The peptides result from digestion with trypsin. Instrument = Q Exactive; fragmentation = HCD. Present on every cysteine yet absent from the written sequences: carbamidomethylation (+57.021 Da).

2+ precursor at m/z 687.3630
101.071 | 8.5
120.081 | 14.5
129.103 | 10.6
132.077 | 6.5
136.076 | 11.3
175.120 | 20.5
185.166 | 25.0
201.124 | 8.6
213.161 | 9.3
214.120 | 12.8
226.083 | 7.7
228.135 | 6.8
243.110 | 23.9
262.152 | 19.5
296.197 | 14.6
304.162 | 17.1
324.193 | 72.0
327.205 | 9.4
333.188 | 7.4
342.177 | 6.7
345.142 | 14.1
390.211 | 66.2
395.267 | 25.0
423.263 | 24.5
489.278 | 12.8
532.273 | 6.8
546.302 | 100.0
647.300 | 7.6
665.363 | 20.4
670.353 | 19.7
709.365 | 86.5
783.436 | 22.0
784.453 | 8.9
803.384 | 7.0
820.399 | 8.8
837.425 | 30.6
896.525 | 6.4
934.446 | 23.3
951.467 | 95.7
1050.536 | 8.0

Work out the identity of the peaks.
101.07 -> Imm-Q, 136.08 -> Imm-Y, 175.12 -> y1, 185.17 -> int. VL-CO, 213.16 -> int. VL, 214.12 -> int. VN, 228.14 -> int. VGA, 243.11 -> int. NQ, 262.15 -> y2, 296.20 -> a3, 324.19 -> b3, 327.21 -> int. LVN, 333.19 -> y3, 342.18 -> int. VNQ, 390.21 -> y4, 395.27 -> a4, 423.26 -> b4, 489.28 -> y5, 546.30 -> y6, 665.36 -> b6, 709.37 -> y7, 820.40 -> y8-NH3, 837.43 -> y8, 934.45 -> y9-NH3, 951.47 -> y9, 1050.54 -> y10

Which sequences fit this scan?
1. [Gln->pyro-Glu]-QVLVNQYGVGASR: 99%

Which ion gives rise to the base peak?
Identity of m/z 546.302: y6 - the last 6 residues (GVGASR), charge 1+.